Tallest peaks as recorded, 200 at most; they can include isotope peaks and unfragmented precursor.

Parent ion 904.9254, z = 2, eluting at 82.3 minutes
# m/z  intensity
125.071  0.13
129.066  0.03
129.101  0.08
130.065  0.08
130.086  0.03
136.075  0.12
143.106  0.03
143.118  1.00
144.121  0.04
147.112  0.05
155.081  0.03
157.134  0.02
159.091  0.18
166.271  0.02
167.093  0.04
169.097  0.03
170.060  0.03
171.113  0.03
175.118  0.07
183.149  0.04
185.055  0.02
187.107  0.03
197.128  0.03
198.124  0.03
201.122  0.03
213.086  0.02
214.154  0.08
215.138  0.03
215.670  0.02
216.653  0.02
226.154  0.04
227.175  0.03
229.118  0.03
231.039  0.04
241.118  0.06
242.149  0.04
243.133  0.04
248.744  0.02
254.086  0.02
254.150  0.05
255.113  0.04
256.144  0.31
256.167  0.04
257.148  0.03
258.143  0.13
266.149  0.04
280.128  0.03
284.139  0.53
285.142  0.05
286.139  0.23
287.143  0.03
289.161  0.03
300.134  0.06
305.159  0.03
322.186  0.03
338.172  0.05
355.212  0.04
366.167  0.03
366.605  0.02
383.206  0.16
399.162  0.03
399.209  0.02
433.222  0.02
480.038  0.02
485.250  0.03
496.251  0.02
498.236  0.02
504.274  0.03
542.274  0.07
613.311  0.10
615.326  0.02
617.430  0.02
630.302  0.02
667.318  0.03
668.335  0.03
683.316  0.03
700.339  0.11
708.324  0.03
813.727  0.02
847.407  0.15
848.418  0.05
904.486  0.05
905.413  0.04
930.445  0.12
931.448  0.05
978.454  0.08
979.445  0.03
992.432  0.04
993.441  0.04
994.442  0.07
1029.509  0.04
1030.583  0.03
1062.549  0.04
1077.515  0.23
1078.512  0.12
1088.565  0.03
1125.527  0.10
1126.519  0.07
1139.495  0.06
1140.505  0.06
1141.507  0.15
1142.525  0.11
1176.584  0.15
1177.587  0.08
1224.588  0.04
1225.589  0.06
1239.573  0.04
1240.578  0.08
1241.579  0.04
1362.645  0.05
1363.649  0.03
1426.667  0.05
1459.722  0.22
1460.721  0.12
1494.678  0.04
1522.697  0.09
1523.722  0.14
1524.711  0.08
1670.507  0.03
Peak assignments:
322.186 → y2
485.250 → y3
542.274 → y4
613.311 → y5
700.339 → y6
847.407 → y7
994.442 → y8
1141.507 → y9
1240.578 → y10
1426.667 → y11
1523.722 → y12
171.113 → b1
286.139 → b2
668.335 → b5
305.159 → y2-NH3
683.316 → y6-NH3
930.445 → y8-CH4SO
1077.515 → y9-CH4SO
1176.584 → y10-CH4SO
143.118 → a1
258.143 → a2
383.206 → internal PWV
399.162 → internal DPW
433.222 → internal WVF
498.236 → internal DPWV
136.075 → Y immonium
159.091 → W immonium
144.121 → a1+i
287.143 → b2+i
848.418 → y7+i
931.448 → y8-CH4SO+i
1078.512 → y9-CH4SO+i
1177.587 → y10-CH4SO+i
1241.579 → y10+i
Peptide: [+57.0215]-LDPWVFM[+15.9949]FSAGYRF [0.90]
Chemical formula: C88H117N19O21S
Calculated monoisotopic mass: 1807.8392 Da
Share of listed intensity explained: 46%
Bonds covered: 12 of 13
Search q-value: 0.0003
Protein match: Outer membrane protein W (ompW, P0A915)
Protein's organism: Escherichia coli
Observed mass: 1807.836 Da
Residues whose order the peaks leave open: R13-F14

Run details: The sample derives from Escherichia coli. The digestion used trypsin. Recorded with HCD fragmentation (instrument: Q Exactive).